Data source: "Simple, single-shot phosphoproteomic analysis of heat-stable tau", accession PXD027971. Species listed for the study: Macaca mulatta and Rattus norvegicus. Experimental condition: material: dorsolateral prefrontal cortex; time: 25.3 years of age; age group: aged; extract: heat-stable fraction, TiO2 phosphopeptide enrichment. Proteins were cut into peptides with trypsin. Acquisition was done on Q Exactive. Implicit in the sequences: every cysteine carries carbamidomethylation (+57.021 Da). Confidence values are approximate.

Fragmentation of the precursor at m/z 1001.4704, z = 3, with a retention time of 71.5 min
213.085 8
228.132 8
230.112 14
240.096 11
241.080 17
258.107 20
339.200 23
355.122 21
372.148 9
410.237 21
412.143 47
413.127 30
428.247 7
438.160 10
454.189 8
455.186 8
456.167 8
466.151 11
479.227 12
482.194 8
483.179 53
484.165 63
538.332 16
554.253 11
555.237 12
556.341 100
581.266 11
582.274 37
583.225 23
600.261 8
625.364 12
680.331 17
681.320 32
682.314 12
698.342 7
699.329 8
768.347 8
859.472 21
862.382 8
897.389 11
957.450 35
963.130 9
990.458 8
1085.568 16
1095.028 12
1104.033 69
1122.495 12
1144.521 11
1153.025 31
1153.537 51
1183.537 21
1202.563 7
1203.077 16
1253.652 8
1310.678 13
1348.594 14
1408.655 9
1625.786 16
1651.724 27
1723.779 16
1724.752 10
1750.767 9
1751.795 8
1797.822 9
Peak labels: 556.341 [y5]; 957.450 [y8 +PHS[+79.9663]]; 479.227 [y8++]; 1183.537 [y10 +PE]; 1408.655 [y13 +GPA]; 1723.779 [y16 +GEE]; 862.382 [y16++]; 1153.025 [y22++]; 1202.563 [y23++ +V]; 258.107 [b2 +QE]; 372.148 [b3 +N]; 698.342 [b7]; 1651.724 [b17]; 538.332 [y5-H2O]; 625.364 [y6-H3PO4]; 859.472 [y8-H3PO4]; 1085.568 [y10-H3PO4]; 1253.652 [y12-H3PO4]; 1310.678 [y13-H3PO4]; 1625.786 [y16-H3PO4]; 1797.822 [y18-H3PO4]; 1104.033 [y22-H3PO4++]; 1144.521 [y22-NH3++]; 240.096 [b2-H2O]; 241.080 [b2-NH3]; 355.122 [b3-NH3]; 412.143 [b4-NH3]; 482.194 [b5-H2O]; 483.179 [b5-NH3]; 581.266 [b6-H2O]; 680.331 [b7-H2O]; 681.320 [b7-NH3]; 230.112 [a2]; 228.132 [internal-GAV]; 339.200 [internal-PLQ]; 410.237 [internal-PLQA]
Match: QENGAVVPLQAGDGEEGPAPEPHS[+79.9663]PPSKK, fairly confident
Mods: phosphorylation on S24
Chemical formula: C125H197N36O48P
Mass error: +2.5 ppm
Intensity explained: 64%
Cleavages seen: 10 of 28
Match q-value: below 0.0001
Residues whose order the peaks leave open: Q1-E2, G4-V6, P8-D13, G14-E16, P18-A19, P20-E21, P22-S24, P25-K29